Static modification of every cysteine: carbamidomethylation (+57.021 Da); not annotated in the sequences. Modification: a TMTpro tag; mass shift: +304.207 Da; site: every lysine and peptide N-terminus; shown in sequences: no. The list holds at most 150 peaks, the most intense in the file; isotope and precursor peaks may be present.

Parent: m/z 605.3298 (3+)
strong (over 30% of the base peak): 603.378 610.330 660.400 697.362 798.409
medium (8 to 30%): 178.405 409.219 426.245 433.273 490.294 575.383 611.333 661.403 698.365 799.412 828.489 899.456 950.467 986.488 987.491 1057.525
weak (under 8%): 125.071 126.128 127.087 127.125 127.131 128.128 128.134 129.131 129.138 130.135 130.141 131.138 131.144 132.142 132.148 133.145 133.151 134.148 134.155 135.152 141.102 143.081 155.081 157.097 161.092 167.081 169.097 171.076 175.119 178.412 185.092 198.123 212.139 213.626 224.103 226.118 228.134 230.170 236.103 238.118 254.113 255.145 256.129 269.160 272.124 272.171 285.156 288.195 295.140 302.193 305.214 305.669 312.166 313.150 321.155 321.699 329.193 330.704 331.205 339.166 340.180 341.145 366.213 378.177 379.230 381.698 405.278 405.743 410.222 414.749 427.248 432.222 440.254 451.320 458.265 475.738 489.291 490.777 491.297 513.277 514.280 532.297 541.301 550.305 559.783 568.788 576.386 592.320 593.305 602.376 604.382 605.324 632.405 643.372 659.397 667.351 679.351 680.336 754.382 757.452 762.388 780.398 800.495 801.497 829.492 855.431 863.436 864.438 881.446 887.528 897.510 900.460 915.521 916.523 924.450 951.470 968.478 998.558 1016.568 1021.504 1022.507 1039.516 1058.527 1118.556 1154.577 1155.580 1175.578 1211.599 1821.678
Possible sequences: {"QGLGPASTTSPSPGPR": "confident"}
Calculated mass: 1812.9655 Da; Precursor error: +1.2 ppm; Matched intensity: 83%; Bonds covered: 15 of 15; Observed mass: 1812.968 Da
Peak annotations: {"126.128": "reporter ion", "127.087": "int GP-CO", "127.125": "reporter ion", "127.131": "reporter ion", "128.128": "reporter ion", "128.134": "reporter ion", "129.131": "reporter ion", "129.138": "reporter ion", "130.135": "reporter ion", "130.141": "reporter ion", "131.138": "reporter ion", "131.144": "reporter ion", "132.142": "reporter ion", "132.148": "reporter ion", "133.145": "reporter ion", "133.151": "reporter ion", "134.148": "reporter ion", "134.155": "reporter ion", "135.152": "reporter ion", "141.102": "int PA-CO", "155.081": "int GP", "157.097": "int SP-CO", "167.081": "int SP-H2O", "169.097": "int PA", "175.119": "y1", "185.092": "int SP", "213.626": "y4(2+)", "226.118": "int GPA", "228.134": "int GLG", "238.118": "int PAS-H2O", "254.113": "int SPS-H2O", "255.145": "y2-NH3", "256.129": "int PAS", "272.124": "int SPS", "272.171": "y2", "305.214": "cleaved tag", "305.669": "y6(2+)", "312.166": "y3-NH3", "313.150": "int GPAS", "329.193": "y3", "339.166": "int PSPG", "340.180": "y7-H2O(2+)", "405.278": "a1", "409.219": "y4-NH3", "410.222": "y4-NH3+i", "426.245": "y4", "427.248": "y4+i", "433.273": "b1", "490.294": "b2", "491.297": "b2+i", "513.277": "y5", "514.280": "y5+i", "568.788": "y12-H2O(2+)", "575.383": "a3", "576.386": "a3+i", "592.320": "y6-H2O", "593.305": "y6-NH3", "603.378": "b3", "604.382": "b3+i", "605.324": "parent(3+)", "610.330": "y6", "611.333": "y6+i", "632.405": "a4", "643.372": "b4-NH3", "660.400": "b4", "661.403": "b4+i", "679.351": "y7-H2O", "680.336": "y7-NH3", "697.362": "y7", "698.365": "y7+i", "757.452": "b5", "780.398": "y8-H2O", "798.409": "y8", "799.412": "y8+i", "800.495": "a6", "801.497": "a6+i", "828.489": "b6", "829.492": "b6+i", "881.446": "y9-H2O", "887.528": "a7", "897.510": "b7-H2O", "899.456": "y9", "900.460": "y9+i", "915.521": "b7", "916.523": "b7+i", "968.478": "y10-H2O", "986.488": "y10", "987.491": "y10+i", "998.558": "b8-H2O", "1016.568": "b8", "1039.516": "y11-H2O", "1057.525": "y11", "1058.527": "y11+i", "1154.577": "y12", "1155.580": "y12+i", "1211.599": "y13"}

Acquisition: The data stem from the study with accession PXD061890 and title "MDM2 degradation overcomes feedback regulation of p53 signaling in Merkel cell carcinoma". Sample: Homo sapiens. The digestion used trypsin. The mass spectrometer used was Orbitrap Fusion Lumos, with HCD as the fragmentation method.